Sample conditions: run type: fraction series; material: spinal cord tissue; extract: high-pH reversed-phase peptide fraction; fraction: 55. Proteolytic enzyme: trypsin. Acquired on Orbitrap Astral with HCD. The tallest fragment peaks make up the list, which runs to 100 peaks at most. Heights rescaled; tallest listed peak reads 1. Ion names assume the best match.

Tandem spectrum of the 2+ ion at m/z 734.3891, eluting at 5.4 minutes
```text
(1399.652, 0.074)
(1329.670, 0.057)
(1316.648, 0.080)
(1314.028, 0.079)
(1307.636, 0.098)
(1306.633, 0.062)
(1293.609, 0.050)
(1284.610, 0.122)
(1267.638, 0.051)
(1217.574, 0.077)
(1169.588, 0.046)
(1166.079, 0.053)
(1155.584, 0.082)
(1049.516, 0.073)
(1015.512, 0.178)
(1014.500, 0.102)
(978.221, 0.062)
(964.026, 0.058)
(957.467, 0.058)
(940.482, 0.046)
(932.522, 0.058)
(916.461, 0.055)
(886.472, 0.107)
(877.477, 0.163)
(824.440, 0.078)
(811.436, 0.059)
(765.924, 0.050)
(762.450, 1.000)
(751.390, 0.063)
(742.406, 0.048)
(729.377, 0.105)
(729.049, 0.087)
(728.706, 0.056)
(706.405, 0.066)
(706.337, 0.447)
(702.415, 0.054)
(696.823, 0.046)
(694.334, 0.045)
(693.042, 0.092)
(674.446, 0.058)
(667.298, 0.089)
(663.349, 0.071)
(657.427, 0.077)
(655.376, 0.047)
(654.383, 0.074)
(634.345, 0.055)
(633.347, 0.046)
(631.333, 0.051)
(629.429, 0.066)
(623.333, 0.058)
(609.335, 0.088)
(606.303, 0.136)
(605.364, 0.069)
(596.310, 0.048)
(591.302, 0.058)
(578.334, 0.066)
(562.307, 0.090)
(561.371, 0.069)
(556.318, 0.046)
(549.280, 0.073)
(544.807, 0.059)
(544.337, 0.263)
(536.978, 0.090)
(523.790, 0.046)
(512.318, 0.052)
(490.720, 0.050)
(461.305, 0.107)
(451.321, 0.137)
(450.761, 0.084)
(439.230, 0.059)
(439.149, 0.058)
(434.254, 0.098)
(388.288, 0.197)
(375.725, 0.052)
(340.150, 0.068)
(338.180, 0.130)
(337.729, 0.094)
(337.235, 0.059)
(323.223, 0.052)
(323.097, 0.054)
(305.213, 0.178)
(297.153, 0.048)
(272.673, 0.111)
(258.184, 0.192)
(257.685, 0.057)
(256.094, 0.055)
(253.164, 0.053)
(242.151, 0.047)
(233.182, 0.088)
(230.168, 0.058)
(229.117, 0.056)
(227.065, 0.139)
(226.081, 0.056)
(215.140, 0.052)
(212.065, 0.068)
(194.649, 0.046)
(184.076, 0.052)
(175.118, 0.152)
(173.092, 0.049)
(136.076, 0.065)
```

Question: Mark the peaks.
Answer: 175.12 = y1 +R | 338.18 = y2 +Y | 439.23 = y3 +T | 762.45 = y6 +PLL | 877.48 = y7 +D | 1049.52 = y9 +GD | 591.30 = b3 +(+304.21)-NGD | 706.34 = b4 +D | 916.46 = b6 +PL | 136.08 = Y immonium | 305.21 = tag ion

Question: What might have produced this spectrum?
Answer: (+304.21)-NGDDPLLTYR
Est. probability: 0.99

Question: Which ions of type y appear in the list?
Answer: y1, y2, y3, y6, y7 and y9.

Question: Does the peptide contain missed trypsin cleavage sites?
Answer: No, none.